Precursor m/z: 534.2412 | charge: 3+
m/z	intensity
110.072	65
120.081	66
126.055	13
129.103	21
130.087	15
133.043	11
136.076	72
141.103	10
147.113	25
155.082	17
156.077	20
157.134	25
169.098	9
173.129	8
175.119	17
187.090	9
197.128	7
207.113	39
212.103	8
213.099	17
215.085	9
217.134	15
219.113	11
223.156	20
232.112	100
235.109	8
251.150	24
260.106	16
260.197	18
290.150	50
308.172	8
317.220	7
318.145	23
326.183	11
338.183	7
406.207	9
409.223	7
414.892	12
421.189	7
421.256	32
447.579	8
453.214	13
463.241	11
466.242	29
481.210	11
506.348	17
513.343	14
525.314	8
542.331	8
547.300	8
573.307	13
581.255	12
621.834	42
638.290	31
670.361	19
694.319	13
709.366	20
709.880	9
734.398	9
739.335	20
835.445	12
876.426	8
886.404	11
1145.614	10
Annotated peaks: y1 (175.119); y2 (338.183); y3 (409.223); y4 (466.242); y6 (638.290); y7 (739.335); y8 (886.404); b2 (235.109); a2 (207.113); int(YPG) (318.145); int(YPGY) (481.210); imm(F) (120.081); imm(Y) (136.076)
Suggested sequence: AYPGYYFTGDGAYR (confident)
Modifications: none | Theoretical neutral mass: 1599.6994 Da | Mass error: +1.5 ppm | Intensity explained: 28% | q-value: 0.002 | Neutral mass: 1599.702 Da | Order taken from the database: A1-Y2, P3-Y6, G9-D10

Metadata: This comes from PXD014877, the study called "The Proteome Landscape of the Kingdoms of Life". The sample: organism: Gallus gallus; fraction: high-pH fraction 7. Digestion protease: trypsin. The measurements used Q Exactive as the mass spectrometer and HCD for fragmentation.